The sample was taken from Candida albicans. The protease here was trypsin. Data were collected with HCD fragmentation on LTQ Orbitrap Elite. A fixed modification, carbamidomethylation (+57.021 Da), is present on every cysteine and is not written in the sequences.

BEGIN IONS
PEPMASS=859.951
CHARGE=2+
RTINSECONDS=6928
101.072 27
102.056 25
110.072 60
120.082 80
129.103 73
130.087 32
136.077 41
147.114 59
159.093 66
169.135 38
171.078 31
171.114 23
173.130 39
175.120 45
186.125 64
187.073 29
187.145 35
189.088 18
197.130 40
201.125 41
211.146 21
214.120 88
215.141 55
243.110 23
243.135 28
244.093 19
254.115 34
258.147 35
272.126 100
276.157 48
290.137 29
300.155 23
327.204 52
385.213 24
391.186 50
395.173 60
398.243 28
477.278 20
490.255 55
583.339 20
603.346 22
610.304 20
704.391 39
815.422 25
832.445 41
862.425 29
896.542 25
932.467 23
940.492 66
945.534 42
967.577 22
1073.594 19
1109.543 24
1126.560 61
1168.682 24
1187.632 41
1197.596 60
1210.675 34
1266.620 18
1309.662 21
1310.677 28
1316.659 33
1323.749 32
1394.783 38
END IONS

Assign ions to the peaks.
101.072	Imm-Q
102.056	Imm-E
129.103	y1-H2O
130.087	y1-NH3
147.114	y1
171.078	b2-H2O
189.088	b2
258.147	y2-H2O
272.126	b3-H2O
276.157	y2
290.137	b3
385.213	b4-H2O
391.186	y3
490.255	y4
603.346	y5
704.391	y6
815.422	y7-NH3
832.445	y7
945.534	y8
1073.594	y9
1187.632	y10

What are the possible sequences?
STTLENQIQTIVDEK
Confidence in the match: 99%

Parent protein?
Uncharacterized protein (CAALFM_C404300CA, Q59P99), residues 75 to 89.

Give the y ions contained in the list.
y1, y2, y3, y4, y5, y6, y7, y8, y9 and y10.